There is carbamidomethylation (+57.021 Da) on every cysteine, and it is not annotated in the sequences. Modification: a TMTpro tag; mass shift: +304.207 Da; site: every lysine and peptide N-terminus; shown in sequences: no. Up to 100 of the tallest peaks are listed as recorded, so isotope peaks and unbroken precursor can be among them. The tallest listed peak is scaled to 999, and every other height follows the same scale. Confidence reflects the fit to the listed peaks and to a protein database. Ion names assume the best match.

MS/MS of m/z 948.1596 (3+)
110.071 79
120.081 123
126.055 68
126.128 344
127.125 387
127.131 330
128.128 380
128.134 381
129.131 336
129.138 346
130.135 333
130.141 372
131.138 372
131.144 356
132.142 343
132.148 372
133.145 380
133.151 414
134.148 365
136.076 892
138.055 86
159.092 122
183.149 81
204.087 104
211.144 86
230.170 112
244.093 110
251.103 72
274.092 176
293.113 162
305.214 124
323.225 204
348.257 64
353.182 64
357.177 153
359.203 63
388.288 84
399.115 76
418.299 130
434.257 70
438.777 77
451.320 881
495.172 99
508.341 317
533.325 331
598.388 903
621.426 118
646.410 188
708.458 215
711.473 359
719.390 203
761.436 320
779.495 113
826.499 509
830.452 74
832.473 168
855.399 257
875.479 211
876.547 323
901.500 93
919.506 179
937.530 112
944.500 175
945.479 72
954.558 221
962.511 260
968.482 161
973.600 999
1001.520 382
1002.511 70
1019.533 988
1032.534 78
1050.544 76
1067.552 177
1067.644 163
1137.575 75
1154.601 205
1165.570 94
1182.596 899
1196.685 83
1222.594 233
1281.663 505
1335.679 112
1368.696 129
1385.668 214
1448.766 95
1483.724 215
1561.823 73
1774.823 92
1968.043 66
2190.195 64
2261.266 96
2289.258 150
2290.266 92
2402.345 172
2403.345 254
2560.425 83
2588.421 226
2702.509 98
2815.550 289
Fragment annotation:
120.081 immonium F
126.128 reporter
127.125 reporter
127.131 reporter
128.128 reporter
128.134 reporter
129.131 reporter
129.138 reporter
130.135 reporter
130.141 reporter
131.138 reporter
131.144 reporter
132.142 reporter
132.148 reporter
133.145 reporter
133.151 reporter
134.148 reporter
136.076 immonium Y
244.093 int. QD
293.113 int. YE
305.214 tag ion
357.177 int. LQD
418.299 b1+
451.320 y1+
495.172 int. SDYE
533.325 b2+
598.388 y2+
646.410 b3+
711.473 y3+
761.436 b4+
826.499 y4+
875.479 b5+
937.530 y5-NH3+
944.500 b6-H2O+
945.479 b6-NH3+
954.558 y5+
962.511 b6+
1001.520 b7-H2O+
1002.511 b7-NH3+
1019.533 b7+
1067.644 y6+
1154.601 a8+
1165.570 b8-NH3+
1182.596 b8+
1196.685 y7+
1281.663 b9+
1368.696 b10+
1483.724 b11+
Suggested sequence: IDIDNSGYVSDYELQDLFK
Assignment confidence: 0.99
Alternatives: none in contention
Mods: only the fixed ones
Formula: C116[13C]14H198N24[15N]4O42
Precursor mass error: +0.0 ppm
Intensity explained: 67%
Bonds covered: 18 of 18
Protein match: Plastin 1 (Pls1, A0A0G2QC04)
Residues: 23-41
Measured neutral mass: 2841.457 Da
Probable second peptide in the scan: GAFCDLVWSDPEDVDTWAISPR [z=3] - y3+ 359.203, y7+ 830.452, b5+ 855.399, b6+ 968.482, b7+ 1067.552, y12+ 1385.668

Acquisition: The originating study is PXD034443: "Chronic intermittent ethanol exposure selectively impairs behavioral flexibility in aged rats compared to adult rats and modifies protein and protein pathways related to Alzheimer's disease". Species of origin: Rattus norvegicus. Recorded for this sample: material: hippocampus; time: young adult (8 weeks old at start); tmt mix: ethanol gavage and water gavage rats; fraction: 21. Digestion of the proteins employed trypsin. Spectrometer: Q Exactive HF.